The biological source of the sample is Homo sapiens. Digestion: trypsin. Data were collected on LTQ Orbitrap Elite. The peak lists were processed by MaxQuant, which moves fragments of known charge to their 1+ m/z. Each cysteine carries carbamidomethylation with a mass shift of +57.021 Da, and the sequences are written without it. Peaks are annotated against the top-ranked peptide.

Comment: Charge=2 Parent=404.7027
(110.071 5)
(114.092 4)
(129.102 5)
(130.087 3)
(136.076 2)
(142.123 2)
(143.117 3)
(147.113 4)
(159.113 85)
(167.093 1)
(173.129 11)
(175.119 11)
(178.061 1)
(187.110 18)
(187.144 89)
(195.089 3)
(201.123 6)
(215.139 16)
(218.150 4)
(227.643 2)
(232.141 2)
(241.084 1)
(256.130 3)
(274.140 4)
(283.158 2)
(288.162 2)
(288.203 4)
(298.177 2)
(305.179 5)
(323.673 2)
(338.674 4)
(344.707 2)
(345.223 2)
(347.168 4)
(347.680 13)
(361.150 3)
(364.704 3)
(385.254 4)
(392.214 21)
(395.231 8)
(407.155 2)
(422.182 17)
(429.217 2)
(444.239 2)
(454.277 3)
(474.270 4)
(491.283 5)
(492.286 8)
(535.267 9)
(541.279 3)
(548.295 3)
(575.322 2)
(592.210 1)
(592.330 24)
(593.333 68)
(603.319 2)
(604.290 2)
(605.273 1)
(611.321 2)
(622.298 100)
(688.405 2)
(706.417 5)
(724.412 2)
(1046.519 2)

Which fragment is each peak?
175.119 y1 +R; 422.182 y3 +SC; 535.267 y4 +I; 622.298 y5 +S; 187.110 b2 +SV; 274.140 b3 +S; 604.290 y5-H2O; 605.273 y5-NH3; 256.130 b3-H2O; 159.113 a2

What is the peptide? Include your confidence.
SVSISCR - 0.85

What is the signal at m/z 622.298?
The peak at m/z 622.298 belongs to y5, i.e. the last 5 residues (SISCR), charge 1+.

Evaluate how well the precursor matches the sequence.
Calc. m/z 404.7027, error -0.1 ppm.